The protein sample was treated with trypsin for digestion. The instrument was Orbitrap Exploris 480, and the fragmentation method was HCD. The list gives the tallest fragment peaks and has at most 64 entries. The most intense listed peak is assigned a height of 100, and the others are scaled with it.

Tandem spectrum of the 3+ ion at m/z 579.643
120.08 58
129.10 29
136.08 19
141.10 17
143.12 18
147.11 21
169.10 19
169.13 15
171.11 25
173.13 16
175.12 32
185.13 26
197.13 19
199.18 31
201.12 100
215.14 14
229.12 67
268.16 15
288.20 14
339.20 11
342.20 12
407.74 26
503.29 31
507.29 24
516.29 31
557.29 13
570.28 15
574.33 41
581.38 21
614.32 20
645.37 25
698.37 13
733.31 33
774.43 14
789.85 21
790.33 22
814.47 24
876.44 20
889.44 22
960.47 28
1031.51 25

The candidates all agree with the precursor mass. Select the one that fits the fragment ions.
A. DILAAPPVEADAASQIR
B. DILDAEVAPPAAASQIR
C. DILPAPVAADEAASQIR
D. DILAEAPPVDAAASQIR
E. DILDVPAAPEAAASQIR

C

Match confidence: 99%
Fragment annotation:
| m/z | ion |
|---|---|
| 175.12 | y1 |
| 288.20 | y2 |
| 503.29 | y4 |
| 574.33 | y5 |
| 645.37 | y6 |
| 889.44 | y8 |
| 960.47 | y9 |
| 1031.51 | y10 |
| 614.32 | y12(2+) |
| 698.37 | y14(2+) |
| 229.12 | b2 |
| 342.20 | b3 |
| 201.12 | a2 |
| 141.10 | int. PA-CO |
| 143.12 | int. VA-CO |
| 169.10 | int. PA |
| 169.13 | int. PV-CO |
| 171.11 | int. VA |
| 197.13 | int. PV |
| 268.16 | int. APV |
| 507.29 | int. PAPVAA |